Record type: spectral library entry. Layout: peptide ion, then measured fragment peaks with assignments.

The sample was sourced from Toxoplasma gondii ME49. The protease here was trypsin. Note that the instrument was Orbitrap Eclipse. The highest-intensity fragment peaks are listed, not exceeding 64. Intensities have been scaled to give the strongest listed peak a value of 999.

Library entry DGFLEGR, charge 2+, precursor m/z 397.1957
[72.081, 226]
[74.060, 45]
[84.044, 107] "imm E-H2O"
[84.081, 69]
[86.096, 878] "imm L/I"
[101.071, 93]
[102.055, 50] "imm E"
[110.071, 202]
[112.087, 48] "imm R-NH3"
[120.080, 999] "imm F"
[127.050, 50]
[129.066, 45]
[129.102, 66]
[136.075, 89]
[143.118, 67]
[145.060, 55] "a(2)"
[158.092, 91] "y(1)-NH3"
[171.113, 42]
[171.150, 48]
[175.119, 250] "y(1)"
[181.498, 106]
[183.112, 54]
[185.165, 91]
[191.056, 181]
[199.145, 63]
[201.123, 38]
[232.140, 256] "y(2)"
[233.165, 84]
[239.077, 37]
[239.113, 57]
[251.150, 59]
[257.088, 58]
[273.409, 39]
[288.204, 49]
[312.683, 116]
[344.156, 46] "y(3)-NH3"
[347.203, 74]
[361.183, 330] "y(3)"
[467.226, 78]
[474.267, 486] "y(4)"
[487.297, 95]
[494.936, 40]
[557.326, 44]
[580.311, 99]
[581.313, 154]
[621.335, 75] "y(5)"
[624.354, 61]
[680.381, 80]
Estimated confidence: very high, 99%

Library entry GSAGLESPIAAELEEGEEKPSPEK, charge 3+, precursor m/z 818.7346
[129.102, 68] "y(1)-H2O"
[143.117, 106] "int(GL-CO)"
[145.061, 88] "b(2)"
[171.112, 132] "int(GL)"
[183.149, 206] "int(PI-CO)"
[185.092, 69] "int(SP)"
[198.087, 242] "b(3)-H2O"
[211.144, 95] "int(PI)"
[213.123, 74]
[242.147, 81]
[255.108, 113] "b(4)-H2O"
[266.150, 90]
[273.120, 318] "b(4)"
[282.182, 160] "int(PIA)"
[284.160, 64]
[296.125, 74]
[298.176, 93] "int(SPI)"
[340.198, 141]
[341.182, 70]
[353.220, 77] "int(PIAA)"
[358.209, 251] "a(5)"
[368.194, 158] "b(5)-H2O"
[369.213, 96] "int(SPIA)"
[373.209, 279] "y(3)"
[377.156, 82]
[384.152, 101]
[386.205, 95] "b(5)"
[409.212, 78]
[480.248, 70]
[482.265, 152] "int(PIAAE)"
[497.237, 102] "b(6)-H2O"
[498.252, 69]
[539.279, 64] "y(5)-H2O"
[557.294, 430] "y(5)"
[569.295, 146]
[685.387, 149] "y(6)"
[698.340, 74]
[786.375, 162] "y(14)²⁺"
[811.427, 91]
[813.389, 90] "y(15)-NH3²⁺"
[814.430, 140] "y(7)"
[821.896, 282] "y(15)²⁺"
[828.407, 91]
[862.453, 99]
[926.965, 658] "y(17)²⁺"
[927.467, 999] "y(17)²⁺ isotope"
[945.982, 76]
[961.476, 91] "y(18)-H2O²⁺"
[970.482, 548] "y(18)²⁺"
[1000.499, 367] "y(9)"
[1026.001, 104] "y(19)-H2O²⁺"
[1026.500, 156] "y(19)-H2O²⁺ isotope"
[1035.004, 462] "y(19)²⁺"
[1091.544, 81] "y(20)²⁺"
[1111.536, 113] "y(10)-H2O"
[1120.061, 147] "y(21)²⁺"
[1120.557, 254] "y(21)²⁺ isotope"
[1129.540, 304] "y(10)"
[1240.578, 87] "y(11)-H2O"
[1258.587, 412] "y(11)"
[1371.666, 377] "y(12)"
[1500.712, 324] "y(13)"
[1571.749, 342] "y(14)"
[1642.790, 320] "y(15)"
Estimated confidence: very high, 99%

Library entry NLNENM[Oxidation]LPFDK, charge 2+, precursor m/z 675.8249
[101.071, 174]
[104.780, 68]
[129.101, 253] "y(1)-H2O"
[130.086, 120] "y(1)-NH3"
[132.100, 69]
[147.112, 149] "y(1)"
[155.117, 96]
[163.501, 77]
[173.127, 80]
[183.112, 323]
[200.139, 689] "a(2)"
[201.123, 365]
[211.108, 147] "b(2)-NH3"
[228.134, 323] "b(2)"
[242.149, 97]
[262.139, 160] "y(2)"
[339.165, 475] "int(LNE-H2O)"
[357.177, 184] "int(LNE)"
[481.472, 93]
[488.250, 146] "y(4)-H2O"
[506.260, 999] "y(4)"
[588.336, 526]
[606.853, 222]
[619.344, 222] "y(5)"
[649.871, 136]
[650.372, 269]
[666.880, 127]
[705.389, 290]
[716.429, 202]
[769.420, 167]
[769.916, 466]
[880.425, 118] "y(7)"
[891.458, 126]
[931.836, 109]
[945.446, 118]
[1009.464, 145] "y(8)"
[1059.513, 373] "y(9)-CH4SO"
[1106.473, 116] "y(9)-NH3"
[1123.510, 522] "y(9)"
[1155.689, 136]
Estimated confidence: very high, 99%

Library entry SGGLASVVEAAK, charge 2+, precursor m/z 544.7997
[84.080, 72] "imm K-NH3"
[86.096, 999] "imm L/I"
[110.071, 47]
[117.065, 49] "a(2)"
[120.080, 133]
[129.102, 202] "y(1)-H2O"
[136.075, 118]
[142.122, 115]
[143.117, 113] "int(GL-CO)"
[145.060, 138] "b(2)"
[147.112, 90] "y(1)"
[157.060, 52]
[157.097, 65]
[171.113, 72] "int(GL)"
[173.128, 261]
[175.119, 103]
[181.097, 47]
[185.091, 67]
[187.144, 181]
[199.181, 54]
[201.123, 223] "y(2)-NH3"
[202.082, 346] "b(3)"
[209.092, 67]
[211.144, 56]
[215.139, 101]
[218.150, 58] "y(2)"
[228.134, 49] "int(GGL)"
[229.118, 58] "int(VE)"
[262.151, 148]
[287.171, 202] "a(4)"
[289.187, 123] "y(3)"
[300.192, 57]
[303.214, 55]
[315.166, 73] "b(4)"
[330.145, 48]
[348.155, 46]
[358.210, 67]
[359.682, 70]
[418.232, 121] "y(4)"
[439.257, 90]
[462.266, 71]
[483.292, 62]
[502.823, 84]
[517.298, 172] "y(5)"
[549.296, 53]
[596.377, 52]
[606.323, 221]
[616.367, 118] "y(6)"
[666.314, 97]
[703.398, 535] "y(7)"
[711.404, 210]
[718.358, 262]
[721.349, 149]
[750.349, 50]
[751.352, 71]
[756.426, 46] "y(8)-H2O"
[767.363, 113]
[774.436, 746] "y(8)"
[789.395, 148]
[808.381, 139]
[888.462, 278]
[898.416, 79]
[944.540, 59] "y(10)"
[969.456, 115]
Estimated confidence: very high, 99%

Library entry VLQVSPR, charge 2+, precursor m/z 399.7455
[72.081, 438] "imm V"
[84.044, 95] "imm Q-NH3"
[84.081, 92]
[86.096, 800] "imm L/I"
[101.071, 177] "imm Q"
[102.055, 18]
[110.071, 66]
[112.087, 26] "imm R-NH3"
[115.086, 25]
[116.070, 18]
[120.081, 77]
[129.102, 102]
[130.086, 44]
[131.118, 47]
[136.076, 42]
[141.102, 22]
[147.113, 51]
[158.092, 22] "y(1)-NH3"
[159.092, 23]
[169.134, 18]
[173.129, 20]
[175.119, 159] "y(1)"
[180.103, 62]
[182.129, 23]
[183.113, 91]
[185.165, 573] "a(2)"
[200.140, 30] "int(QV-CO)"
[201.123, 90]
[207.113, 34]
[211.108, 18]
[212.139, 24]
[213.160, 110] "b(2)"
[225.124, 26]
[228.135, 27] "int(QV)"
[242.150, 76] "int(LQ)"
[255.145, 210] "y(2)-NH3"
[263.071, 17]
[272.172, 154] "y(2)"
[284.664, 276] "y(5)-H2O²⁺"
[294.181, 44]
[297.156, 23] "int(QVS-H2O)"
[298.141, 37]
[315.167, 20] "int(QVS)"
[329.191, 24]
[341.219, 30] "b(3)"
[342.177, 86] "y(3)-NH3"
[359.204, 271] "y(3)"
[392.113, 21]
[405.213, 23]
[440.262, 45] "y(4)-H2O"
[456.292, 20]
[458.273, 515] "y(4)"
[538.249, 29]
[544.327, 18]
[545.328, 23]
[551.297, 21]
[564.263, 18]
[568.320, 124] "y(5)-H2O"
[569.305, 245] "y(5)-NH3"
[586.331, 999] "y(5)"
[593.351, 24]
[621.287, 52]
[685.277, 24]
[699.414, 192] "y(6)"
Estimated confidence: very high, 99%

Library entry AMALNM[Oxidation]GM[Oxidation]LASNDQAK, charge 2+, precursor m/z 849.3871
[105.094, 76]
[120.081, 132]
[127.086, 129]
[129.102, 166] "y(1)-H2O"
[134.652, 84]
[135.965, 89]
[138.602, 87]
[147.113, 96] "y(1)"
[157.132, 98]
[175.090, 309] "a(2)"
[175.119, 126]
[181.523, 272]
[203.085, 507] "b(2)"
[204.084, 118]
[218.152, 120] "y(2)"
[254.656, 113]
[262.084, 122] "int(NM[Oxidation])"
[274.123, 999] "b(3)"
[299.172, 125] "int(ALN)"
[346.212, 128] "y(3)"
[387.209, 146] "b(4)"
[396.207, 160]
[461.231, 186] "y(4)"
[484.223, 137] "b(5)-NH3"
[575.286, 238] "y(5)"
[647.252, 231]
[656.290, 189] "y(12)²⁺"
[662.312, 772] "y(6)"
[733.349, 860] "y(7)"
[744.373, 167]
[752.333, 161]
[846.432, 641] "y(8)"
[986.491, 494] "y(10)-CH4SO"
[993.460, 149] "y(9)"
[1050.492, 776] "y(10)"
[1069.520, 159]
[1133.518, 363]
[1183.550, 184]
[1197.522, 347] "y(11)"
[1247.566, 490] "y(12)-CH4SO"
[1311.564, 287] "y(12)"
Estimated confidence: very high, 99%